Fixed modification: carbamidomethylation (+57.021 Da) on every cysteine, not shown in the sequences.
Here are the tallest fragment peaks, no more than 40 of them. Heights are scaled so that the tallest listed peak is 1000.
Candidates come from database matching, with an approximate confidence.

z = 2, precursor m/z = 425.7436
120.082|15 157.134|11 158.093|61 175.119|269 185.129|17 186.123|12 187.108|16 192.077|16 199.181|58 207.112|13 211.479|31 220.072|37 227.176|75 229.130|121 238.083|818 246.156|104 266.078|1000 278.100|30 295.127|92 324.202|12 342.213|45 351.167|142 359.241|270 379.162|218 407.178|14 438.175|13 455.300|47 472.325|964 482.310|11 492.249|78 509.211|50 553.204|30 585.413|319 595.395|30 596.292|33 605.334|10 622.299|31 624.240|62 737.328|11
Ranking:
#1 FVTSGLAR (very likely)
Mods: none; Chemical formula: C38H63N11O11; Precursor mass error: +2.1 ppm; Share of listed intensity explained: 16%; Bond coverage: 3 of 7; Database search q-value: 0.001; Protein: DUF3108 domain-containing protein (BruAb1_1991, Q57AP1); Protein's organism: Brucella abortus; Precursor neutral mass: 849.473 Da
Ions assigned: y3+ 359.241, y1+ 175.119, y2+ 246.156, b5+ 492.249, y1-NH3+ 158.093, y3-NH3+ 342.213, immonium F 120.082, b6+ 605.334

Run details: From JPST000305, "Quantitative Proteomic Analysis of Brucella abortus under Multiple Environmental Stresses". Organism of origin: Brucella abortus. Recorded for this sample: strain: 104-M; material: cells. The peptides come from proteins digested with trypsin. The experiment used Q Exactive as its mass spectrometer.